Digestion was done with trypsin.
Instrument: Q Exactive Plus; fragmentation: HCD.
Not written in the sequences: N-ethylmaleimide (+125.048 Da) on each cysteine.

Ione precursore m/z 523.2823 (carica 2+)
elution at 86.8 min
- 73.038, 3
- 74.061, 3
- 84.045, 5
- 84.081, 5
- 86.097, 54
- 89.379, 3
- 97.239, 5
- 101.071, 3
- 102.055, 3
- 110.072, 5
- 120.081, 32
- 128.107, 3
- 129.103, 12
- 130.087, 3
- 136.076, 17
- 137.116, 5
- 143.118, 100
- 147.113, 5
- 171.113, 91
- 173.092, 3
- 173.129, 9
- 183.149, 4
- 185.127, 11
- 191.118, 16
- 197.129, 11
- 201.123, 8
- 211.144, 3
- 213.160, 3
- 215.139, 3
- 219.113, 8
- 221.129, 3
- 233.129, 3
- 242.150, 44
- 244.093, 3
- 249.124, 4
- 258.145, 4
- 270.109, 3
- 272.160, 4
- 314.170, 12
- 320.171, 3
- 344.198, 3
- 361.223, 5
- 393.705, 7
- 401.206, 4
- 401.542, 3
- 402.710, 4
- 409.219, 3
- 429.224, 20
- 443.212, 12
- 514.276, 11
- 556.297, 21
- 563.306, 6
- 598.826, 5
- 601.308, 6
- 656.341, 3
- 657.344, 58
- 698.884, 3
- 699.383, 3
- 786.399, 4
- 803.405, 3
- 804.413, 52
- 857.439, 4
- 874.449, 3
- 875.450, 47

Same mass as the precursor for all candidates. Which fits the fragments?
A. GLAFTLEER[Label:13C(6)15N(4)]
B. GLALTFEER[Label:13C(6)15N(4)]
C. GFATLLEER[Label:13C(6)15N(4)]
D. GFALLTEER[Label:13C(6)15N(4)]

The answer is A, GLAFTLEER[Label:13C(6)15N(4)]. b and y ions matched in the spectrum: 10 for A, 8 for B, 4 for C and 4 for D.

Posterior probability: 99%
Matched peaks:
74.061 → immonium T
84.045 → immonium E-H2O
86.097 → immonium L/I
102.055 → immonium E
120.081 → immonium F
143.118 → a2
171.113 → b2
185.127 → y1
191.118 → AF-CO internal
197.129 → TL-H2O internal
215.139 → TL internal
219.113 → AF internal
221.129 → FT-CO internal
242.150 → b3
249.124 → FT internal
314.170 → y2
320.171 → y5-H2O++
393.705 → y6-H2O++
402.710 → y6++
429.224 → y7-H2O++
443.212 → y3
514.276 → p-H2O++
556.297 → y4
657.344 → y5
786.399 → y6-H2O
804.413 → y6
857.439 → y7-H2O
875.450 → y7